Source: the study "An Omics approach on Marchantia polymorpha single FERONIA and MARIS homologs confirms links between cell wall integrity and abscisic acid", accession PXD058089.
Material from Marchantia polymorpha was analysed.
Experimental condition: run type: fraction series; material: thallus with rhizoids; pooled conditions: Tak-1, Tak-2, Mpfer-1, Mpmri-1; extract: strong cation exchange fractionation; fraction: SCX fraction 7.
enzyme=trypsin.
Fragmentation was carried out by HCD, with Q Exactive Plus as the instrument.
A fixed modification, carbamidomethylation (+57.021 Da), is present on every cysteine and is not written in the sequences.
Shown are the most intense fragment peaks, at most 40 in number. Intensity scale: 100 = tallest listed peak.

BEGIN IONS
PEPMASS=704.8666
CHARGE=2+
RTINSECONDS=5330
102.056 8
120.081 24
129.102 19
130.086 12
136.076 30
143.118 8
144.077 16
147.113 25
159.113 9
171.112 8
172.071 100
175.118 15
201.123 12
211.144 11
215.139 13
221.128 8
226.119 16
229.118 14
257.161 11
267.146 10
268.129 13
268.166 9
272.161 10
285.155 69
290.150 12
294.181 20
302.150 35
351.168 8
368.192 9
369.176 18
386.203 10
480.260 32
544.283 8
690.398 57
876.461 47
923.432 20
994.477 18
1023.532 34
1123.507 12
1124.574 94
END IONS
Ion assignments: y1 (147.113), y2 (294.181), y3 (480.260), y5 (690.398), y7 (876.461), y8 (1023.532), y9 (1124.574), b2 (172.071), b3 (285.155), b4 (386.203), y1-H2O (129.102), y1-NH3 (130.086), b3-H2O (267.146), b3-NH3 (268.129), b4-H2O (368.192), b4-NH3 (369.176), a2 (144.077), a3 (257.161), internal-GI-CO (143.118), internal-GI (171.112), internal-PI (211.144), internal-IT (215.139), internal-GIT (272.161), Imm-E (102.056), Imm-F (120.081)
Leading candidate: NGITFGEPIWFK
Confidence in the match: 0.99
Modifications: none; Calculated mass: 1407.7187 Da; Error: -0.0 ppm; Matched intensity: 75%; Cleavages seen: 8 of 11; Order not fixed by the main ion series: N1-G2, G6-E7, P8-I9